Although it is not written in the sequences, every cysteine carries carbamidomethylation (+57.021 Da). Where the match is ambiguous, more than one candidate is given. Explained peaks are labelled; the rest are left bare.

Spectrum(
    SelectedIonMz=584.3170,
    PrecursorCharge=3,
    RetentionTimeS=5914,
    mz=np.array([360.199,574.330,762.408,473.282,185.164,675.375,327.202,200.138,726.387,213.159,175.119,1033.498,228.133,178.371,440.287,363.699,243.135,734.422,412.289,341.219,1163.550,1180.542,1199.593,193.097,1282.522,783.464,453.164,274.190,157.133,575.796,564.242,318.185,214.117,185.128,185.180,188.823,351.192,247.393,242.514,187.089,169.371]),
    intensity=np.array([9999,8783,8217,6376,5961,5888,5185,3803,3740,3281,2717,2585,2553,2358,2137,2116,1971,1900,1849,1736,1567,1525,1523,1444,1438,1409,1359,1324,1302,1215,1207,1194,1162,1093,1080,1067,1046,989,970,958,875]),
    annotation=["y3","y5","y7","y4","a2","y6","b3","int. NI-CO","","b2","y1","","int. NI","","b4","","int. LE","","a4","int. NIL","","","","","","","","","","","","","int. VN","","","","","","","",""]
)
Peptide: LVNILESGYSTTIGQR
Assignment confidence: high
Close rivals: -
Theoretical neutral mass: 1749.9261 Da
Precursor mass error: +1.7 ppm
Bond coverage: 9 of 15
Order taken from the database: L1-V2, L5-Y9, G14-Q15

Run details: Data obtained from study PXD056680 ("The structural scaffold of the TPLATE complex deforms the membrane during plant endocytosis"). Organism(s): Arabidopsis thaliana. The study determines the structure and flexibility of the plant TPLATE endocytic complex by integrative structural approaches including crosslinking mass spectrometry. Digestion enzyme: trypsin.